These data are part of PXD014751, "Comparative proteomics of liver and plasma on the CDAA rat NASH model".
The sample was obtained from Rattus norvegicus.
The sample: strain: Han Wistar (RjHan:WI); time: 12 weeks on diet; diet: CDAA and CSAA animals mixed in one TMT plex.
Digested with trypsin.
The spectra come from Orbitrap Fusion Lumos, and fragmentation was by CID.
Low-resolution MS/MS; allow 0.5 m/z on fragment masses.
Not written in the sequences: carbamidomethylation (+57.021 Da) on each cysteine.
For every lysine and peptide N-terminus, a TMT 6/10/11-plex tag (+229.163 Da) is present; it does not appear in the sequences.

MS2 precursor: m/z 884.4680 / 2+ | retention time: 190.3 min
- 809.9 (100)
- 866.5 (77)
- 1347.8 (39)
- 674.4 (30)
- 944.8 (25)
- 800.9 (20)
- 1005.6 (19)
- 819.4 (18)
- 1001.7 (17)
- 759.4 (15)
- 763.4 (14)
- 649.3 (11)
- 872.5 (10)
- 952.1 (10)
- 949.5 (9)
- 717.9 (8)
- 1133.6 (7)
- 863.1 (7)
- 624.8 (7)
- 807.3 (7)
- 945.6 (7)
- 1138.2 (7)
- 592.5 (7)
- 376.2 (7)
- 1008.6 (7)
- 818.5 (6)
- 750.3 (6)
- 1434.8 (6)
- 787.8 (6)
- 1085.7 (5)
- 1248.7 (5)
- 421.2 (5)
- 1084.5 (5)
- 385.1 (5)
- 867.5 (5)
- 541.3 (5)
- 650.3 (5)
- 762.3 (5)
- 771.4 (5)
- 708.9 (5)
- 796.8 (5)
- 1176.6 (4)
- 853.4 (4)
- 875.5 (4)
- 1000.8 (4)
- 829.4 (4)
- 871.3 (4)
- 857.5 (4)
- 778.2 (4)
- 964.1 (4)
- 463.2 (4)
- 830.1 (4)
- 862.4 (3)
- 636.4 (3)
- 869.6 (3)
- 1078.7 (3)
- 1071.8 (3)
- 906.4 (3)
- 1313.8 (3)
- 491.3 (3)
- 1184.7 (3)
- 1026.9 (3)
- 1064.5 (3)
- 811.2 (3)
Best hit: YQAGGLSVQDVSTTL
ID confidence: 99%
PTMs: only the fixed ones | Elemental formula: C74[13C]4H127N18[15N]O27 | Calculated mass: 1766.9253 Da | Precursor mass error: -2.2 ppm | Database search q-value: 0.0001 | Protein match: Epiplakin 1 (Eppk1, A0A8I6AHY5) | Taxon: Rattus norvegicus | Neutral mass: 1766.921 Da | Termini: one end was not made by the enzyme | Stretches of unproven order: Y1-A3, G5-L6, T13-L15
Ion assignments:
y4	421.2
y7	763.4
y8	862.4
y9	949.5
y12	1176.6
b3	592.5
b4	649.3
b6	819.4
b7	906.4
b8	1005.6
b9	1133.6
b10	1248.7
b11	1347.8
b12	1434.8
precursor-H2O++	875.5
b4 13C	650.3